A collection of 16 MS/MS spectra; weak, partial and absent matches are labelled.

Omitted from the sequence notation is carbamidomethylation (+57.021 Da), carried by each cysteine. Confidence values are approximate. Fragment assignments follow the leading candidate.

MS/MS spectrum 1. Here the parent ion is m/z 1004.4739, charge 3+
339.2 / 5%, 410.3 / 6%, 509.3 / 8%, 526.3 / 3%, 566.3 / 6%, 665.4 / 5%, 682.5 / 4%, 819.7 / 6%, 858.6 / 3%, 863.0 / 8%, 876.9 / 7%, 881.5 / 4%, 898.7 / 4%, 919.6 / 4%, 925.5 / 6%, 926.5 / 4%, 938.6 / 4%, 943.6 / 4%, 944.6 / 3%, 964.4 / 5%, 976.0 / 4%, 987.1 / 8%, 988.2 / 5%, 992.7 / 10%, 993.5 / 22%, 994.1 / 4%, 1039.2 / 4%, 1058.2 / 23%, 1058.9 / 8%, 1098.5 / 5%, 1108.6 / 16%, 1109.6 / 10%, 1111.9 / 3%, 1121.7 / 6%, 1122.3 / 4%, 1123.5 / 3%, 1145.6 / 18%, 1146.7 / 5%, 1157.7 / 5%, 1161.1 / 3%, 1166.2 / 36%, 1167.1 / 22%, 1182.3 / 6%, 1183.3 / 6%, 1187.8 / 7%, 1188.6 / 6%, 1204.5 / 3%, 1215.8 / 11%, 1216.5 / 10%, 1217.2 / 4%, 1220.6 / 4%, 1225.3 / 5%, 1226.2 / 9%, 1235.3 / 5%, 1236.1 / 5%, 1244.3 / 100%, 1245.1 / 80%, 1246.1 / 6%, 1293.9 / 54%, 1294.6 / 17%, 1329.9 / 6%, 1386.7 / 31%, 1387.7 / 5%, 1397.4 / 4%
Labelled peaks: nothing assigned
Sequences that fit: no reliable match

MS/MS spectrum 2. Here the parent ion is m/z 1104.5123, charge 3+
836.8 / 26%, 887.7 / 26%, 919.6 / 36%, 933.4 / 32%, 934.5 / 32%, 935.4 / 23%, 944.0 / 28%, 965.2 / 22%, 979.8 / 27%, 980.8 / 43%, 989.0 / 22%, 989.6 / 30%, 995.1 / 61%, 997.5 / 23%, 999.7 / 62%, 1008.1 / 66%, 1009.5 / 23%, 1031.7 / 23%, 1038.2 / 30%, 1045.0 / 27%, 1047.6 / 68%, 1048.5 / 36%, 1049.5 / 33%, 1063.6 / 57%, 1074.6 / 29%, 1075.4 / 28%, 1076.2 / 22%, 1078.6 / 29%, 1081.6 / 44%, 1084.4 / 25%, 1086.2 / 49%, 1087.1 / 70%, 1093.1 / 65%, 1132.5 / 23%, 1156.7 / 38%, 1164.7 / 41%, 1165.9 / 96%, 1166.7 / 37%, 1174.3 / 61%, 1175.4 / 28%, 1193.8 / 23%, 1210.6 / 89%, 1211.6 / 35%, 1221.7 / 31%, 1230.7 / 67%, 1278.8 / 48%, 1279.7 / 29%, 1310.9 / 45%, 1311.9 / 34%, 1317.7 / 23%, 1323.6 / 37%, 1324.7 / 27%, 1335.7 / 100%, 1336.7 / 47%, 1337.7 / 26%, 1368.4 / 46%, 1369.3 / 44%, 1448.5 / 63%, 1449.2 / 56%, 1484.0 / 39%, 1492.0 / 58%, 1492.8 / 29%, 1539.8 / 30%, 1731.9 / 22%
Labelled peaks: nothing assigned
Sequences that fit: unknown

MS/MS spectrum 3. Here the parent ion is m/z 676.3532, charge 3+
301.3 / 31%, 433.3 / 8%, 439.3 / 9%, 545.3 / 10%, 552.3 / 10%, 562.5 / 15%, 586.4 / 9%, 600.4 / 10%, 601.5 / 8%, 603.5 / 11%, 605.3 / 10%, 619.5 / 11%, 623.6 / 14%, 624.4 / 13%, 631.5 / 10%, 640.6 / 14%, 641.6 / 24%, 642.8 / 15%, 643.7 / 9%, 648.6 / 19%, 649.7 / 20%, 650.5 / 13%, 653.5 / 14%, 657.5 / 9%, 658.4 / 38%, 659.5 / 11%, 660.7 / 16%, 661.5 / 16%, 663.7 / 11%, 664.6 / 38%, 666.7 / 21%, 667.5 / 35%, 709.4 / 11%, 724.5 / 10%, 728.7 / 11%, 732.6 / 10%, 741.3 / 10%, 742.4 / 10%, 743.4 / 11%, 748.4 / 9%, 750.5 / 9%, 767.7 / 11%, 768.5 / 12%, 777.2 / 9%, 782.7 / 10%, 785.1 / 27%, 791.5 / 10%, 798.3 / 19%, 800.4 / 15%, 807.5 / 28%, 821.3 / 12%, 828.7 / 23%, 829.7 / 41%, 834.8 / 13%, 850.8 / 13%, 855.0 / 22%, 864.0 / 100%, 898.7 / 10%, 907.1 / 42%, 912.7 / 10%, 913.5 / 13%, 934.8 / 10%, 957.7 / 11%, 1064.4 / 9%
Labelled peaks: nothing assigned
Sequences that fit: not identified

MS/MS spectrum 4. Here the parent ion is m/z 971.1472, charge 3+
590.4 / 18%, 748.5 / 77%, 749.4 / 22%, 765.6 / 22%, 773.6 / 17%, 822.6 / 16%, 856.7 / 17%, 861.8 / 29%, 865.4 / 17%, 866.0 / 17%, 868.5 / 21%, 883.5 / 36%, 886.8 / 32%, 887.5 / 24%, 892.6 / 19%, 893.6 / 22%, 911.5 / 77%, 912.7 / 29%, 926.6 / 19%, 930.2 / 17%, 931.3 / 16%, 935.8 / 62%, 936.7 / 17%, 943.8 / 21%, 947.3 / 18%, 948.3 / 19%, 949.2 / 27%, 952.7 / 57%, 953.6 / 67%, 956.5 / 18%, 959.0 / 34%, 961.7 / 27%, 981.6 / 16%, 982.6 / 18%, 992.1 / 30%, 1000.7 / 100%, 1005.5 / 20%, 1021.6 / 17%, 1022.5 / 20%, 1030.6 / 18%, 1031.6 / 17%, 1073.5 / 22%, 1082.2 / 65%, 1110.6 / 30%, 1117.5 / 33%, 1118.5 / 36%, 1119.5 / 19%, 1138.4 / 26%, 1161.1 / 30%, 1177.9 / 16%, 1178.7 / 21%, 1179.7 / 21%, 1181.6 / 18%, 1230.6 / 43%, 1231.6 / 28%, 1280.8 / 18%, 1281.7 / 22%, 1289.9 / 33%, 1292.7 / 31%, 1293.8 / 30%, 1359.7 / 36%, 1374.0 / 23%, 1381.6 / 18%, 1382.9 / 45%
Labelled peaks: nothing assigned
Sequences that fit: unknown

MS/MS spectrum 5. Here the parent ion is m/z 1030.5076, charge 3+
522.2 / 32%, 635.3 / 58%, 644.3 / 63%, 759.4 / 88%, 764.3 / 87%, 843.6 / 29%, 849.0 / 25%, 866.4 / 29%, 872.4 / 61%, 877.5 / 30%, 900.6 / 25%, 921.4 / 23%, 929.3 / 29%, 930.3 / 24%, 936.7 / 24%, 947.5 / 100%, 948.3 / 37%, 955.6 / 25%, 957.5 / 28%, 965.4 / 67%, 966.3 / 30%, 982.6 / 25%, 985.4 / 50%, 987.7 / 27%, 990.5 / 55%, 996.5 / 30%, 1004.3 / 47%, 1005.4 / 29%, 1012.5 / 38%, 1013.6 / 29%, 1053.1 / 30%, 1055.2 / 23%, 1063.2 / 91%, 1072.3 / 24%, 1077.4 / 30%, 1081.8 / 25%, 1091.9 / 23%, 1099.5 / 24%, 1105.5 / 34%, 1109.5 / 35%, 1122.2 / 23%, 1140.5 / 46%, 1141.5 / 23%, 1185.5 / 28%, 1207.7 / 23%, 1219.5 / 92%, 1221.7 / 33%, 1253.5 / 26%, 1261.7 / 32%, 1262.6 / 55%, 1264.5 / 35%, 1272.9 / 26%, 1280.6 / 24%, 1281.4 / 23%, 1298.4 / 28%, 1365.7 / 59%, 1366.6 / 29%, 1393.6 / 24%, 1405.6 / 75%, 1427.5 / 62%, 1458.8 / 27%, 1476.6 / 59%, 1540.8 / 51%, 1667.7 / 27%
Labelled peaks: 644.3 y6; 759.4 y7 +D; 872.4 y8 +L; 985.4 y9 +I; 1063.2 y19++; 866.4 b8; 965.4 b9 +V; 996.5 b18++; 1053.1 b19++ +L; 1109.5 b20++ +I; 1365.7 b25++; 849.0 y15-H2O++; 966.3 b9 M+1
Sequences that fit:
1) MAEAFNTTVPALEDEIMQLILDGQVNAR [60%]
2) other [40%]

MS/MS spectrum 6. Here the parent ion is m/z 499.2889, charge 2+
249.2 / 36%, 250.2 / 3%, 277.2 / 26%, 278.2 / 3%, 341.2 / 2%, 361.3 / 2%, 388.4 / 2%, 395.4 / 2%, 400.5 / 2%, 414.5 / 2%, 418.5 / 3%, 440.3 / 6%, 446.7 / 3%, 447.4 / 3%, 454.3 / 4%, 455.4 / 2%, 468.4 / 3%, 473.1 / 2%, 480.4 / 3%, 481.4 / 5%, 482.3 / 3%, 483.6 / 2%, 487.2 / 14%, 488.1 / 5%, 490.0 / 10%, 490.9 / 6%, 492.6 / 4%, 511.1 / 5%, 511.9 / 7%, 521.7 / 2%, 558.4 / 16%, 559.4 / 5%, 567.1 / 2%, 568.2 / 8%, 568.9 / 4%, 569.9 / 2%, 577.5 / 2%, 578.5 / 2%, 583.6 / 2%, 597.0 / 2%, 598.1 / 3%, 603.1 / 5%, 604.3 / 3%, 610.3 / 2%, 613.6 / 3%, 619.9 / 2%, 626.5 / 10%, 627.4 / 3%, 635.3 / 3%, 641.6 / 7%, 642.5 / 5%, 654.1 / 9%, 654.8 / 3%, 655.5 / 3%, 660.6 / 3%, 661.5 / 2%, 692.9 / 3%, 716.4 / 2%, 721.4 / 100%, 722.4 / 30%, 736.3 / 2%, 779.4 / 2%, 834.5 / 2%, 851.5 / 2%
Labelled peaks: 558.4 y5; 721.4 y6 +Y; 277.2 b2 +YL; 440.3 b3 +Y; 610.3 b5 +GL; 851.5 b7 +QI; 249.2 a2; 490.0 prec-H2O++; 559.4 y5 M+1; 722.4 y6 M+1
Sequences that fit:
1) YLYGLQIK [70%]
2) other [30%]

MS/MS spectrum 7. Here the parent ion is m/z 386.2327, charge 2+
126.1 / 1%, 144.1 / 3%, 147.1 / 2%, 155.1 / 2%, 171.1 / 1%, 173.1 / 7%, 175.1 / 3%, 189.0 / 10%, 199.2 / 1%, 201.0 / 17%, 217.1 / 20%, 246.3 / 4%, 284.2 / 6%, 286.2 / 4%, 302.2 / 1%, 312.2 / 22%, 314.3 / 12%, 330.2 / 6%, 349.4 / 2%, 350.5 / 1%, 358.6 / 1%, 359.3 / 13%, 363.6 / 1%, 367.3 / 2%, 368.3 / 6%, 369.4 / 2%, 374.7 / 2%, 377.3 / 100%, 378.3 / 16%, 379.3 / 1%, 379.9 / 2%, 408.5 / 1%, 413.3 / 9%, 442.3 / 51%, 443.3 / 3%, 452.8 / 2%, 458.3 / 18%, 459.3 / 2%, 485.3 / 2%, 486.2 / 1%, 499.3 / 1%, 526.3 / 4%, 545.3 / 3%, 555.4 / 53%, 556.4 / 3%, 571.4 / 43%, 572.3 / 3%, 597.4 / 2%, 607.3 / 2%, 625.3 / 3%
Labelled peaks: 147.1 y1 +K; 246.3 y2 +V; 442.3 y4 +PV; 555.4 y5 +I; 217.1 b2 +DT; 330.2 b3 +I; 526.3 b5 +PV; 625.3 b6 +V; 312.2 b3-H2O; 607.3 b6-H2O; 189.0 a2; 597.4 a6; 377.3 prec-H2O++; 443.3 y4 M+1; 556.4 y5 M+1
Sequences that fit:
1) DTIPVVK [15%]
2) ISPDLVK [15%]
3) LSPDIVK [15%]
4) other [55%]

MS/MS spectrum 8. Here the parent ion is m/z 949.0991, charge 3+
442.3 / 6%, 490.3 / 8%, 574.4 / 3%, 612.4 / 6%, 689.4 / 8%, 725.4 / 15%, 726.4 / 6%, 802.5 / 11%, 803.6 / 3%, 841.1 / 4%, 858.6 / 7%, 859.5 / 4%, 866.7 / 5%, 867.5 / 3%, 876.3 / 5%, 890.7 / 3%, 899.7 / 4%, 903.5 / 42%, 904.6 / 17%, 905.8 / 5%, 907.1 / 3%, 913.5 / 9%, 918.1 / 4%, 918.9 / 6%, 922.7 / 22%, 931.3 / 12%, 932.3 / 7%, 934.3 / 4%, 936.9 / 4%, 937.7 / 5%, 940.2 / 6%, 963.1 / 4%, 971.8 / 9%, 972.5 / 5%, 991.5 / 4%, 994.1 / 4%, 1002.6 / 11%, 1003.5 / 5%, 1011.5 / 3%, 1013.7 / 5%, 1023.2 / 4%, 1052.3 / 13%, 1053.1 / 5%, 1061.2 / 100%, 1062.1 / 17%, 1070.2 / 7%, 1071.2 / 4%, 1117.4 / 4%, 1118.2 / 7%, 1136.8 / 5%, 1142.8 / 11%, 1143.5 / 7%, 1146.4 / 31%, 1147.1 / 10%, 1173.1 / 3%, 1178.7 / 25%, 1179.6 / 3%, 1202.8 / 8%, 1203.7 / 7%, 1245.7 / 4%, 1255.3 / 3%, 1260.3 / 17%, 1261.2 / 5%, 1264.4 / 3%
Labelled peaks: 490.3 y4; 972.5 y9; 841.1 y15++; 1142.8 b21++; 1178.7 b22++ +A
Sequences that fit:
1) GSSDPMFSLDQDMSCSQIAQVAPFVK [85%]
2) other [15%]

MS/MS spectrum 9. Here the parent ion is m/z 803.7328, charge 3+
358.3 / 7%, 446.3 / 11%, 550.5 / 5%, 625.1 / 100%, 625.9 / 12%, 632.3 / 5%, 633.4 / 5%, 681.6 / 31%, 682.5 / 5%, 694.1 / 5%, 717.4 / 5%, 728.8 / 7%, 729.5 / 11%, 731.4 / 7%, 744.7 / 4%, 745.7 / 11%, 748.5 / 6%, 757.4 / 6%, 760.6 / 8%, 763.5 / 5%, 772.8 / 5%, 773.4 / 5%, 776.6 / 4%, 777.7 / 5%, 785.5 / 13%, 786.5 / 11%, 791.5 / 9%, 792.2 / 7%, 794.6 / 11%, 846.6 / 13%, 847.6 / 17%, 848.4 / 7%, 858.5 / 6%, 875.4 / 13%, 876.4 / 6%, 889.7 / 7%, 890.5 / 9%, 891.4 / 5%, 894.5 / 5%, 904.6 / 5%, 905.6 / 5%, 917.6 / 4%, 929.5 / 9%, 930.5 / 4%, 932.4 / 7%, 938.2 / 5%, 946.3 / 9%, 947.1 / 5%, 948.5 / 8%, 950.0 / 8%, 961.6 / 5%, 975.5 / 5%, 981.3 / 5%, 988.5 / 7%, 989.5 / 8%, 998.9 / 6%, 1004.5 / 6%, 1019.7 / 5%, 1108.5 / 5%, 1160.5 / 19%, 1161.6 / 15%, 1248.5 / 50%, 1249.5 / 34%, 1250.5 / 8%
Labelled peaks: nothing assigned
Sequences that fit: no reliable match

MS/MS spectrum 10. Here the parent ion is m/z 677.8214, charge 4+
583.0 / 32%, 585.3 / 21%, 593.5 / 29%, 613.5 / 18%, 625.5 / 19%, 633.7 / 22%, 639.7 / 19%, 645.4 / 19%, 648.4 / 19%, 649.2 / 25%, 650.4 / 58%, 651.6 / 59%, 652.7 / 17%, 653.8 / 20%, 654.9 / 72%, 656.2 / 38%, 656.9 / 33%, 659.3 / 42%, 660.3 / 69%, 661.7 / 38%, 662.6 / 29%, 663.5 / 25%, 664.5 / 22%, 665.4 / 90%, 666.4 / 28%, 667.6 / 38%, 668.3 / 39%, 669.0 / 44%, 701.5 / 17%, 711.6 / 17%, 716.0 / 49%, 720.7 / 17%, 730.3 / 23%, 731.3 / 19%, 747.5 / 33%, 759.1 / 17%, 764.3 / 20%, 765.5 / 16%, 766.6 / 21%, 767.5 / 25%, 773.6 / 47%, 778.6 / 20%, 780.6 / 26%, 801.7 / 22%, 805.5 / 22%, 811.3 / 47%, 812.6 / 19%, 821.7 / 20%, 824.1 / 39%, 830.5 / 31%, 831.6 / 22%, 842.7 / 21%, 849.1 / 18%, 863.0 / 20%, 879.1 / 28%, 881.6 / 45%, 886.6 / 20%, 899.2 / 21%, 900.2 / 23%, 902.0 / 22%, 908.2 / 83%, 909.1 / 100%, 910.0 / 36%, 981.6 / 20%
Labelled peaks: 716.0 y11++; 780.6 y12++ +E; 824.1 y13++ +S; 881.6 y14++ +D; 981.6 y16++ +AE; 654.9 y16+++; 773.6 y19+++ +WGI; 811.3 y20+++ +L
Sequences that fit:
1) YNLWGIAEDSEEYNELIKPCHK [95%]

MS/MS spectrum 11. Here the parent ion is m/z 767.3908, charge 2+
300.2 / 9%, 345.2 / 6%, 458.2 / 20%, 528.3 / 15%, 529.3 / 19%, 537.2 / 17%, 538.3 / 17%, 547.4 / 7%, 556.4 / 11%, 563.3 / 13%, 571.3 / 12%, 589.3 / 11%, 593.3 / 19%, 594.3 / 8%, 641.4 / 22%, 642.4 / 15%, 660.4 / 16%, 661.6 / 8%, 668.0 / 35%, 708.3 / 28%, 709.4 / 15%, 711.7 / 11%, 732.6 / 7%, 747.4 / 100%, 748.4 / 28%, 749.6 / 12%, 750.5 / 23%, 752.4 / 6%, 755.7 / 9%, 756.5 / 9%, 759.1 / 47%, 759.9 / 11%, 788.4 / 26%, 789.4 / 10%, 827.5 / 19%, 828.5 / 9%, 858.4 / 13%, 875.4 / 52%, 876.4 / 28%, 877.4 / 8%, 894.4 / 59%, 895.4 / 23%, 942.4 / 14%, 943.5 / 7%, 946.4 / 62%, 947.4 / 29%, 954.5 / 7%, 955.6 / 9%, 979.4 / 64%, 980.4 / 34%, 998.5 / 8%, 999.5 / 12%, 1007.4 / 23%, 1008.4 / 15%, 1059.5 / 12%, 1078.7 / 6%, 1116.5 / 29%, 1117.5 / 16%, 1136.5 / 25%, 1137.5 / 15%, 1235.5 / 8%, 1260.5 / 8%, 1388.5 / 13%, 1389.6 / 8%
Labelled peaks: nothing assigned
Sequences that fit: unidentified

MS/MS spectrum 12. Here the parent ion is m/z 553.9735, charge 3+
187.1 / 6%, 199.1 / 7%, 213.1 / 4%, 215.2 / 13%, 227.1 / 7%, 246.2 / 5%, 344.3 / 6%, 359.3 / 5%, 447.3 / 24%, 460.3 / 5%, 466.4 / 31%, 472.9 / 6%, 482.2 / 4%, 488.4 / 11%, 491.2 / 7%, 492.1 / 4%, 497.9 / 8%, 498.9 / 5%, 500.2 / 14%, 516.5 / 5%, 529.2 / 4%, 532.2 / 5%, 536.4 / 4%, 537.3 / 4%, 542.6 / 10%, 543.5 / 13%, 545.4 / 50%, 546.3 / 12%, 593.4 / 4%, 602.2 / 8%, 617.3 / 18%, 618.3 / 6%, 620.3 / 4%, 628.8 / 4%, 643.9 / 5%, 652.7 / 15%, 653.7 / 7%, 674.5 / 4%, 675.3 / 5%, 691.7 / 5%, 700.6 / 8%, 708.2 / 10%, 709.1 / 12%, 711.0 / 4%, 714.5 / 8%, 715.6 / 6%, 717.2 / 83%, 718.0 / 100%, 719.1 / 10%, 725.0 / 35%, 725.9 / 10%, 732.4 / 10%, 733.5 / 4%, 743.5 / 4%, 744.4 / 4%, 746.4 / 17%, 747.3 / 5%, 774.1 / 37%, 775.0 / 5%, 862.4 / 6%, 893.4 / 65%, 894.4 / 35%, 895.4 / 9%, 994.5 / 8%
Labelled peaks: nothing assigned
Sequences that fit: unidentified

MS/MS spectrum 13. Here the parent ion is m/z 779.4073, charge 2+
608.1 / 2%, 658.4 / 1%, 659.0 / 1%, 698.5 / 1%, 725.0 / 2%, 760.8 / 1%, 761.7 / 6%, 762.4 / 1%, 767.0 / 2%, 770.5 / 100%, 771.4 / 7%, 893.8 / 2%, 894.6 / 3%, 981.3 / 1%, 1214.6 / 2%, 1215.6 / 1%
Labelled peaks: nothing assigned
Sequences that fit: unidentified

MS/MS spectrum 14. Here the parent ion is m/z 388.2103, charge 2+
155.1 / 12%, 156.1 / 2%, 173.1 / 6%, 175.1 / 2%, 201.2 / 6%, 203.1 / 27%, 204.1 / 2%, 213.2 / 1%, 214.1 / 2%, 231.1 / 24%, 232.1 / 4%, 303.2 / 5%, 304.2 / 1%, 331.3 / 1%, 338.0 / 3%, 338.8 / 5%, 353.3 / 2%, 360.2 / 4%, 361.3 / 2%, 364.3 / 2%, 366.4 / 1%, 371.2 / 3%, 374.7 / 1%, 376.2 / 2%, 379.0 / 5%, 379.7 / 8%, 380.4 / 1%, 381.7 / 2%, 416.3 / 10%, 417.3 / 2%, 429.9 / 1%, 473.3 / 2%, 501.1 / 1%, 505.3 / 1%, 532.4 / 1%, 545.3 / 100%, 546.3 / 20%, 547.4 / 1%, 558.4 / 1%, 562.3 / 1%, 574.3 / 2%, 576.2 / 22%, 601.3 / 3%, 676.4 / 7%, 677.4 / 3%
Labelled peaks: 175.1 y1 +R; 360.2 y3 +KG; 416.3 b4; 601.3 b6 +KG
Sequences that fit:
1) SRDGKGR [45%]
2) other [55%]

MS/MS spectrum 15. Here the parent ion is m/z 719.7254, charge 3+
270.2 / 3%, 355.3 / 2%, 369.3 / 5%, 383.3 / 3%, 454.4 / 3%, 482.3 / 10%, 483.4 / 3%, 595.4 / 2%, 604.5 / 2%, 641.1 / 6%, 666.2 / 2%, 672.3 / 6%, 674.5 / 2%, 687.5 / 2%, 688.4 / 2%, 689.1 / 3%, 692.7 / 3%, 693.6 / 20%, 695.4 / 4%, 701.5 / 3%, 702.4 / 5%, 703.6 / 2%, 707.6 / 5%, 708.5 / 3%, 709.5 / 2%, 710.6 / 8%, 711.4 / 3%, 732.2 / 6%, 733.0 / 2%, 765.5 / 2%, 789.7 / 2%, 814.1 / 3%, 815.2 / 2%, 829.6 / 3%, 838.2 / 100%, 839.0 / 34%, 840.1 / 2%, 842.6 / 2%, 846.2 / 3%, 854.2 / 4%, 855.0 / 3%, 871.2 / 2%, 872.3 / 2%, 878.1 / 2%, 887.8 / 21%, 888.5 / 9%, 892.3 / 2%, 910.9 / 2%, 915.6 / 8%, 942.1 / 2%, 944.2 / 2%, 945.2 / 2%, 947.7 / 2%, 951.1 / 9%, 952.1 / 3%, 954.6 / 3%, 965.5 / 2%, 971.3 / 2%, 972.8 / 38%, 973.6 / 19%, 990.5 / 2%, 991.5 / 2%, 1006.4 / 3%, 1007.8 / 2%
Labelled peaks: nothing assigned
Sequences that fit: no peptide assigned

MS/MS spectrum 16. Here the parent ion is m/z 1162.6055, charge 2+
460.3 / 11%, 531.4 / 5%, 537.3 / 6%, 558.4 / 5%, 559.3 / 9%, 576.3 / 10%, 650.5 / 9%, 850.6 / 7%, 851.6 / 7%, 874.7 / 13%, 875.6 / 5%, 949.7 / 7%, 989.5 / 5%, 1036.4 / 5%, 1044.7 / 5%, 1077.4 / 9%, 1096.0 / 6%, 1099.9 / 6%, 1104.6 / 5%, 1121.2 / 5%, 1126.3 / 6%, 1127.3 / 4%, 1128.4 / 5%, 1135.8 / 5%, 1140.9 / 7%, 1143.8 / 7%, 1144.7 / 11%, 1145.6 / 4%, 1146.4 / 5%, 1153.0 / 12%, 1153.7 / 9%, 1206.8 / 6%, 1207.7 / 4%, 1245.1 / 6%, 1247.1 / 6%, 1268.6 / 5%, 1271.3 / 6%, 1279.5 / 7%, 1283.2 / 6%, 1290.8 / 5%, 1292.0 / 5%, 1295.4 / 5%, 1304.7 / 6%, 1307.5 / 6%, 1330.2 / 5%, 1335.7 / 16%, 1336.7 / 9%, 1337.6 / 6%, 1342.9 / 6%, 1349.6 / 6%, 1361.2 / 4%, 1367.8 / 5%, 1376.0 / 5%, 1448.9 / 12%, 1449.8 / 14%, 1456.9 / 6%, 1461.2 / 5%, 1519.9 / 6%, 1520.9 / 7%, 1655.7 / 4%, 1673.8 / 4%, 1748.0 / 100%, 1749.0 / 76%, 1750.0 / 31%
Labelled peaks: nothing assigned
Sequences that fit: unidentified

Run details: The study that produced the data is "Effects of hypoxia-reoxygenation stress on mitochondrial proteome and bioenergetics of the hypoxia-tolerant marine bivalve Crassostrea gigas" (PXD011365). Sample origin: Magallana gigas. Peptides were generated by digestion with trypsin. Fragment masses are of low resolution, good to about 0.5 m/z.